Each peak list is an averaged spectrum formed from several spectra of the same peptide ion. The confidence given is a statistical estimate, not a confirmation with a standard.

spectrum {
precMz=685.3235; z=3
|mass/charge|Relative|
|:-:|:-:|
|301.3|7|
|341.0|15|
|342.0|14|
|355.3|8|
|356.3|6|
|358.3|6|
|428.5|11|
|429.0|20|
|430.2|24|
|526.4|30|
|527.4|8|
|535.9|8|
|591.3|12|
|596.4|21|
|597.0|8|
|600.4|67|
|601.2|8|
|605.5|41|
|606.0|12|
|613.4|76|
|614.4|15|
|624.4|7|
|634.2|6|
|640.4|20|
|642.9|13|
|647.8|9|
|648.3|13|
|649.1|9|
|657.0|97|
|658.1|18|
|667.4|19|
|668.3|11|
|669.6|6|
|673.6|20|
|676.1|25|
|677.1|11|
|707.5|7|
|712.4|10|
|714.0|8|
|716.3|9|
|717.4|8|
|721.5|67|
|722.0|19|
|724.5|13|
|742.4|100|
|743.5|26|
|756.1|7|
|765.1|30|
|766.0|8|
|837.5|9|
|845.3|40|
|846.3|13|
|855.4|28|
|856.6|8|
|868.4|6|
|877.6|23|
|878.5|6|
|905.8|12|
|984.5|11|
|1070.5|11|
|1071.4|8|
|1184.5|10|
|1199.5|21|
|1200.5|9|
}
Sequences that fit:
#1 KVEEDDEPQEIESPQGPK (0.99)
PTMs: none; Elemental formula: C86H136N22O36; Calculated monoisotopic mass: 2052.9488 Da; Protein match: Eukaryotic translation initiation factor 5B (SPAC56F8.03, Q10251); Protein positions: 115-132; Organism: Schizosaccharomyces pombe
Peak identities:
* 742.4 = y7
* 657.0 = b11^2
* 613.4 = y6
* 721.5 = b12^2
* 600.4 = b10^2
* 605.5 = y11^2
* 845.3 = b7
* 526.4 = y5
* 765.1 = b13^2
* 855.4 = y8
* 743.5 = y7 isotope
* 877.6 = b15^2
* 596.4 = y11-H2O^2 or y6-NH3
* 1199.5 = b10
* 614.4 = y6 isotope
* 846.3 = b7 isotope
* 591.3 = b10-H2O^2
* 905.8 = b16^2
* 428.5 = y8^2
* 984.5 = y9
* 1070.5 = b9
* 712.4 = b12-H2O^2
* 716.3 = b6
* 837.5 = y8-H2O
* 647.8 = b11-H2O^2
* 1200.5 = b10 isotope
* 856.6 = y8 isotope
* 527.4 = y5 isotope
* 1071.4 = b9 isotope
* 535.9 = b9^2
* 868.4 = b15-H2O^2

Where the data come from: The sample originates from Schizosaccharomyces pombe. Precursors were fragmented using CID. Fragment tolerance: 0.5 m/z.